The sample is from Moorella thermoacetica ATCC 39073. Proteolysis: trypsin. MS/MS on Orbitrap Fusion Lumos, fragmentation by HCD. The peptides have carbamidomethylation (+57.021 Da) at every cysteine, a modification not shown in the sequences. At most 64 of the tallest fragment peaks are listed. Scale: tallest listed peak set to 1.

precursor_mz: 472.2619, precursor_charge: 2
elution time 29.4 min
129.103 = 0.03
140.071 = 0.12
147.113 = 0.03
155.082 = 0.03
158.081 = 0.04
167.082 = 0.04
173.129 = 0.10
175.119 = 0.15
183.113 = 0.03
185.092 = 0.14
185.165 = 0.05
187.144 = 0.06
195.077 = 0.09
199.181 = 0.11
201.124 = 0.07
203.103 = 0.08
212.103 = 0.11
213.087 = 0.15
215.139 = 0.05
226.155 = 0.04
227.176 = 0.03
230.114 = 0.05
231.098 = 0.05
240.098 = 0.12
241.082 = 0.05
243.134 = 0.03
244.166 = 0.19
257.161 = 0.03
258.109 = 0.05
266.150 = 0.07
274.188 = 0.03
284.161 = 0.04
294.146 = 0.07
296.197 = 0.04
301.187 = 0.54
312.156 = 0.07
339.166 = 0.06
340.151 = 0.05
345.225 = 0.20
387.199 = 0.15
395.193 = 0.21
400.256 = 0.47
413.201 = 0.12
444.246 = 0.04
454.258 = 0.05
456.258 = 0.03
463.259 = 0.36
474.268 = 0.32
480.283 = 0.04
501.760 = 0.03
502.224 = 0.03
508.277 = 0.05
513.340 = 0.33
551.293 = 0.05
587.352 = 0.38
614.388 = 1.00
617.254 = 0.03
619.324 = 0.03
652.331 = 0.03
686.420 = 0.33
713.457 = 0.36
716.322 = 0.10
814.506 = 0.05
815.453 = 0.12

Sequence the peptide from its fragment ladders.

The precursor appears at m/z 472.2619 with charge 2+; its neutral mass is 942.509 Da.

y series, read from the C-terminus, beginning at water plus a proton (19.018):
y1 175.119: +156.101 = R
y2 274.188: +99.069 = V
y3 345.225: +71.037 = A
y4 474.268: +129.043 = E
y5 587.352: +113.084 = L/I
y6 686.420: +99.068 = V
Final y -> MH+: 257.10 = a mass that would fit A + W, or C(+57.02) + P, or E + Q

The steps fix [gap 257.10]VLEAVR, where a mass stands for residues that they leave open. Leu and Ile weigh the same, so both are written L.

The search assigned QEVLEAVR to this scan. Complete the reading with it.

QE accounts for the 257.10 gap (calc. 257.101).
Its calculated mass is 942.513 Da, and the precursor gives 942.509.

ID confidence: strong, 90%
Matched peaks: 175.12: y1 | 230.11: a2 | 240.10: b2-H2O | 241.08: b2-NH3 | 257.16: y2-NH3 | 258.11: b2 | 274.19: y2 | 339.17: b3-H2O | 340.15: b3-NH3 | 345.23: y3 | 456.26: y4-H2O | 463.26: p-H2O^2+ | 474.27: y4 | 587.35: y5 | 652.33: b6-H2O | 686.42: y6
Likely also present: ETVTIVGPK, charge 2, m/z 472.28; its peaks: 147.11: y1 | 231.10: b2 | 244.17: y2 | 301.19: y3 | 400.26: y4 | 513.34: y5 | 614.39: y6 | 713.46: y7 | 814.51: y8